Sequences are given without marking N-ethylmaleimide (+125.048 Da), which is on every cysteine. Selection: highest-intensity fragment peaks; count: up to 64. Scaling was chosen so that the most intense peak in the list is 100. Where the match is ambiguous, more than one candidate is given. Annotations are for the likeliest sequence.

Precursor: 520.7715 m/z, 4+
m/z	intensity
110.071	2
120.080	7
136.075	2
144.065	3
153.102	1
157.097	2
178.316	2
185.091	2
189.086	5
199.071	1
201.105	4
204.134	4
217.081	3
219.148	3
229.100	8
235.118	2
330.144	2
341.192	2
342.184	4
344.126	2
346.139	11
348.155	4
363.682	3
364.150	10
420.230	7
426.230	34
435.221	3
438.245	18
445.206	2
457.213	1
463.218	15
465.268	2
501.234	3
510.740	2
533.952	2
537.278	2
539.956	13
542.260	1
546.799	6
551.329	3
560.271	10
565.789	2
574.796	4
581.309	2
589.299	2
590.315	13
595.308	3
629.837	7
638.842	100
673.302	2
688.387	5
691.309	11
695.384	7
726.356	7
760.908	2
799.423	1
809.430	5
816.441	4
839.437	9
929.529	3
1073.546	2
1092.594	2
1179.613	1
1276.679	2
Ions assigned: y2 +GK at 204.134, y3 +H at 341.192, y4 +P at 438.245, y5 +I at 551.329, y6 +H at 688.387, y7 +Q at 816.441, y8 +I at 929.529, y8++ at 465.268, y9 +Y at 1092.594, y9++ at 546.799, y10++ +S at 590.315, y11 +P at 1276.679, y11++ at 638.842, y11+++ at 426.230, y12++ +I at 695.384, y13++ +M at 760.908, y14++ +P at 809.430, y14+++ at 539.956, b2 +DT at 217.081, b3 +F at 364.150, b4 +V at 463.218, b5 +P at 560.271, b6 +M at 691.309, y7-NH3 at 799.423, y10-H2O++ at 581.309, y11-H2O++ at 629.837, b2-H2O at 199.071, b3-H2O at 346.139, b4-H2O at 445.206, b5-H2O at 542.260, b6-H2O at 673.302, a2 at 189.086, a4 at 435.221, int(PS-CO) at 157.097, int(PS) at 185.091, int(PM-CO) at 201.105, int(PM) at 229.100, int(PH) at 235.118, int(PSY-H2O) at 330.144, int(PMI) at 342.184, int(PSY) at 348.155, int(PSYIQ) at 589.299, int(PSYIQH) at 726.356, immonium H at 110.071, immonium F at 120.080, immonium Y at 136.075
Candidates:
1) DTFVPMIPSYIQHIPHGK	high, 99%
Modifications: none
Chemical formula: C97H146N24O25S
Theoretical neutral mass: 2079.0612 Da
Precursor mass error: -2.1 ppm
Matched intensity: 87%
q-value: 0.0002
Observed mass: 2079.057 Da

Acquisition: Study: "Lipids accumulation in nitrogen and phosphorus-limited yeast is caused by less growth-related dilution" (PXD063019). Organisms in this study: Yarrowia lipolytica and Rhodotorula toruloides. Proteins were digested with trypsin. Fragmented by HCD.